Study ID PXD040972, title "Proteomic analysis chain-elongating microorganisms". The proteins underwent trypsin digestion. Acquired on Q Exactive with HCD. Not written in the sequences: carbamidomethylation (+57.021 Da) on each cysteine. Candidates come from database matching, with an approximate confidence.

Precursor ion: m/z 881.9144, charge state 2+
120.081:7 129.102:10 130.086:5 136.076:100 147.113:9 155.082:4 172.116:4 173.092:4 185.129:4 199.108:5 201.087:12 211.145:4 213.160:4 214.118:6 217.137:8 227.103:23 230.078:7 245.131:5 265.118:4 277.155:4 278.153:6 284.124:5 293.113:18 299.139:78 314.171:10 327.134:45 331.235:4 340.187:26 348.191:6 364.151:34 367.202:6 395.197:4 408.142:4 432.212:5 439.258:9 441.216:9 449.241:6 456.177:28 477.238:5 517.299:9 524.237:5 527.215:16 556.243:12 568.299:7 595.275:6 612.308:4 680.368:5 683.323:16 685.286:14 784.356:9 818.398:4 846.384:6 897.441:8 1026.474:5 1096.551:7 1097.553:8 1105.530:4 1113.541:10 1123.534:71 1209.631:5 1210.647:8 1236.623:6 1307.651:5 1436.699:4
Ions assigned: {"129.102": "y1-H2O", "130.086": "y1-NH3", "136.076": "imm Y", "147.113": "y1", "173.092": "internal EA-CO", "185.129": "internal AL", "199.108": "internal PE-CO", "201.087": "internal EA", "211.145": "internal LP", "213.160": "internal IV", "227.103": "internal PE", "265.118": "internal YE-CO", "278.153": "y2", "293.113": "internal YE", "299.139": "a2", "314.171": "internal EAL", "327.134": "b2", "340.187": "internal LPE", "364.151": "internal YEA", "408.142": "internal EN[+0.9840]Y", "439.258": "internal PEIV", "441.216": "y3", "456.177": "b3", "477.238": "internal YEAL", "527.215": "b4", "556.243": "y4", "568.299": "internal PEIVE", "683.323": "internal PEIVEN[+0.9840]", "685.286": "y5", "784.356": "y6", "897.441": "y7", "1026.474": "y8", "1105.530": "y9-H2O", "1123.534": "y9", "1236.623": "y10", "1307.651": "y11", "1436.699": "y12"}
Shortlist:
* YYEALPEIVEN[+0.9840]YMK [almost certain]
Modifications: deamidation on N11 | Error: -1.6 ppm | Intensity explained: 80% | Bond coverage: 12 of 13 | Precursor neutral mass: 1761.814 Da | Residues whose order the peaks leave open: none